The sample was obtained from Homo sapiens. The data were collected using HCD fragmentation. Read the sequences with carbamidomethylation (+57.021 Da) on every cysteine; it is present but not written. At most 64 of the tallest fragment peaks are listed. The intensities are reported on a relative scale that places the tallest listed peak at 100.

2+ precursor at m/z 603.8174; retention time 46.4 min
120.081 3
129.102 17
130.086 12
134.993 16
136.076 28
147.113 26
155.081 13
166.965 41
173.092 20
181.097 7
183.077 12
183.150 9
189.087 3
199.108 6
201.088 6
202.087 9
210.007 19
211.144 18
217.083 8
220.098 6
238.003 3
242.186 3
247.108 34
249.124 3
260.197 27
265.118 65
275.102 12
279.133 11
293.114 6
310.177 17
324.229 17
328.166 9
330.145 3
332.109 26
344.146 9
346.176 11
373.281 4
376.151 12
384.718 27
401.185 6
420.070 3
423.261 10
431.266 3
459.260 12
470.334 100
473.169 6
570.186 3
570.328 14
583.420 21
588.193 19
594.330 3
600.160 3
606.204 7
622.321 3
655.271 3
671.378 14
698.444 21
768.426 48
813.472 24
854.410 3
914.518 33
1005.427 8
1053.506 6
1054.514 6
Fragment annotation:
y1-H2O	129.10
y1-NH3	130.09
imm Y	136.08
y1	147.11
internal-IP-CO	183.15
internal-TD-CO	189.09
internal-IP	211.14
internal-TD	217.08
y2-H2O	242.19
y2	260.20
a2	265.12
b2-H2O	275.10
b2	293.11
internal-IPL	324.23
internal-TDD	332.11
internal-DDI	344.15
y3	373.28
b3-H2O	376.15
y4	470.33
y5	583.42
b5-H2O	606.20
y6	698.44
y7	813.47
y8	914.52
Proposed peptide: EYTDDIPLLK
Match probability: 99%
PTMs: none
Molecular formula: C55H87N11O19
Protein match: Sushi domain-containing protein 6 (SUSD6, Q92537)
Location: 292-301
Organism: Homo sapiens
Order taken from the database: E1-Y2